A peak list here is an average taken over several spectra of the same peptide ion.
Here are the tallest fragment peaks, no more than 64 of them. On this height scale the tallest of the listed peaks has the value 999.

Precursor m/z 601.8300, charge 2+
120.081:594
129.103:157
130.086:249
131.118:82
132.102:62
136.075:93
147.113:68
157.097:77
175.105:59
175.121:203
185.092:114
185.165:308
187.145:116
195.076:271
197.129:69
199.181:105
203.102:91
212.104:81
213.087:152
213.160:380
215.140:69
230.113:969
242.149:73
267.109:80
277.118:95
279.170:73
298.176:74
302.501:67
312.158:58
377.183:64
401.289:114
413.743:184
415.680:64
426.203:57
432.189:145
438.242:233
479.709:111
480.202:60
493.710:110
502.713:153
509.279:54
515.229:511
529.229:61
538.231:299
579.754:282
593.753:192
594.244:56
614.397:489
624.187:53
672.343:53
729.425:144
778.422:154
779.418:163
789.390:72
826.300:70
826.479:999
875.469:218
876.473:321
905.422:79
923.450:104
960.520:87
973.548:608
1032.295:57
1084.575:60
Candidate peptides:
* TQFPDVNILR - 0.99
Modified residues: none
Elemental formula: C54H87N15O16
Calculated mass: 1201.6455 Da
Bond coverage: 6 of 9
Source protein: Nitrate/nitrite transporter NarU (narU, P37758)
Residues: 281-290
Order not fixed by the main ion series: T1-Q2, V6-N7
Explained peaks:
mz,ion
120.081,immonium F
175.121,y1
212.104,b2-H2O
213.087,b2-NH3
230.113,b2
312.158,int. PDV
377.183,b3
401.289,y3
413.743,y7++
426.203,int. PDVN
614.397,y5
729.425,y6
826.479,y7
973.548,y8
1084.575,y9-NH3

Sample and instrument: The sample was obtained from Escherichia coli. These are HCD spectra.